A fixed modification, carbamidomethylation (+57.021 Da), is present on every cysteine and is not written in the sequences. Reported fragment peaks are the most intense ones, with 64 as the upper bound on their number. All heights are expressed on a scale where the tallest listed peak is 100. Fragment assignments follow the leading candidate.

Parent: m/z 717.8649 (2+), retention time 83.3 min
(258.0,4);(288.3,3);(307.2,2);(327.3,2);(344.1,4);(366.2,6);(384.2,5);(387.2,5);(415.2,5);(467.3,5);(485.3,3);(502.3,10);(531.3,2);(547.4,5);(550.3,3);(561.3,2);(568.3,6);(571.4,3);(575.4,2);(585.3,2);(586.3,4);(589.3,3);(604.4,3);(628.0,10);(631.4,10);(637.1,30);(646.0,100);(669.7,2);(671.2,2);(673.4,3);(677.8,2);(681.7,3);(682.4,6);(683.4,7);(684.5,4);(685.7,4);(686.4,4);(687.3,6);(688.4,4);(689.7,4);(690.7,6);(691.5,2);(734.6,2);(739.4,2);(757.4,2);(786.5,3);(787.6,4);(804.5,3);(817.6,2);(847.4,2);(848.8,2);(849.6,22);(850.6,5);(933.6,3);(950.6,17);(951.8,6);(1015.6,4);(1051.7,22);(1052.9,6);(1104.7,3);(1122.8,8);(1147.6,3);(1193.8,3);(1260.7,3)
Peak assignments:
288.3	y2+ +LR
387.2	y3+ +V
502.3	y4+ +D
631.4	y5+ +E
849.6	y7+ +FA
950.6	y8+ +T
1051.7	y9+ +T
1122.8	y10+ +A
1193.8	y11+ +A
646.0	y12++ +P
384.2	b5+
586.3	b7+ +TT
804.5	b9+ +FA
1147.6	b12+ +EDV
1260.7	b13+ +L
1104.7	y10-H2O+
637.1	y12-H2O++
366.2	b5-H2O+
467.3	b6-H2O+
568.3	b7-H2O+
786.5	b9-H2O+
850.6	y7+ 13C
951.8	y8+ 13C
1052.9	y9+ 13C
Leading candidate: GSPAATTFAEDVLR [99%]
Modifications: none
Elemental formula: C62H99N17O22
Error: +0.1 ppm
Bond coverage: 11 of 13
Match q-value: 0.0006
Protein match: Solute carrier family 39 member 8 (SLC39A8, A0A8V0XRS0)

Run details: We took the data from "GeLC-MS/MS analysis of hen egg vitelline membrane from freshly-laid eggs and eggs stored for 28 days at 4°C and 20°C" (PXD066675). The sample derives from Gallus gallus. Conditions of this sample: strain: Lohmann Tradition laying hens; material: egg vitelline membrane; time: 28 days storage; treatment: storage at 20 °C. Proteolysis: trypsin. The spectra were recorded on LTQ Orbitrap Velos. Fragment tolerance: 0.5 m/z.